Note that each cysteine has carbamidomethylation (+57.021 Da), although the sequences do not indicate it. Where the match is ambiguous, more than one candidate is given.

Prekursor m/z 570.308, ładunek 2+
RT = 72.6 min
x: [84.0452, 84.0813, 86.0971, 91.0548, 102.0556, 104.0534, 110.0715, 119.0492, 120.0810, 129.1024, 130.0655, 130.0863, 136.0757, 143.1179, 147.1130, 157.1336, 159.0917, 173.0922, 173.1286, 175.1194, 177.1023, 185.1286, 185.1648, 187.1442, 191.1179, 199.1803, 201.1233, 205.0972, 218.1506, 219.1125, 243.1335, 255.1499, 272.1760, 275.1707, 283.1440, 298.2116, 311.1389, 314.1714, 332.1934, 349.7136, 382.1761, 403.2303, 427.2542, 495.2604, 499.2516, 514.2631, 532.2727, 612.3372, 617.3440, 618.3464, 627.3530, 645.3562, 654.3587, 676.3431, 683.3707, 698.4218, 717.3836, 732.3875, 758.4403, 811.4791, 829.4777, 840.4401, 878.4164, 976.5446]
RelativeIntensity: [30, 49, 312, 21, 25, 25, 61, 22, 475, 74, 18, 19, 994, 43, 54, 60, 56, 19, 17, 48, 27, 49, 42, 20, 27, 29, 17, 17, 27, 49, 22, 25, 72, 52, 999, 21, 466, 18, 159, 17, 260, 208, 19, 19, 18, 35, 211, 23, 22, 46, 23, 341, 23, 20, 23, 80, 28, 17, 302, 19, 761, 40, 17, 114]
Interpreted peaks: 147.1130 -> y1 | 218.1506 -> y2 | 275.1707 -> y3 | 332.1934 -> y4 | 403.2303 -> y5 | 532.2727 -> y6 | 645.3562 -> y7 | 758.4403 -> y8 | 829.4777 -> y9 | 976.5446 -> y10 | 311.1389 -> b2 | 382.1761 -> b3 | 495.2604 -> b4 | 129.1024 -> y1-H2O | 130.0863 -> y1-NH3 | 201.1233 -> y2-NH3 | 514.2631 -> y6-H2O | 283.1440 -> a2 | 157.1336 -> internal AL-CO | 185.1286 -> internal AL | 191.1179 -> internal FA-CO | 219.1125 -> internal FA | 243.1335 -> internal LE | 298.2116 -> internal ALL | 314.1714 -> internal LEA | 427.2542 -> internal ALLE | 84.0452 -> E-H2O immonium | 84.0813 -> K-NH3 immonium | 86.0971 -> L/I immonium | 102.0556 -> E immonium | 120.0810 -> F immonium | 136.0757 -> Y immonium
Likeliest peptide: YFALLEAGGAK [99%]
PTMs: none
Chemical formula: C54H82N12O15
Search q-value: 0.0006
Order not fixed by the main ion series: none

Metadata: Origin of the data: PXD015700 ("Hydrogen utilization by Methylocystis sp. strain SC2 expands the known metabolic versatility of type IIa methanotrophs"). The material is from Methylocystis hydrogenophila. Experimental condition: strain: SC2; material: cells. Protease for the digest: trypsin. The spectra were recorded on Q Exactive.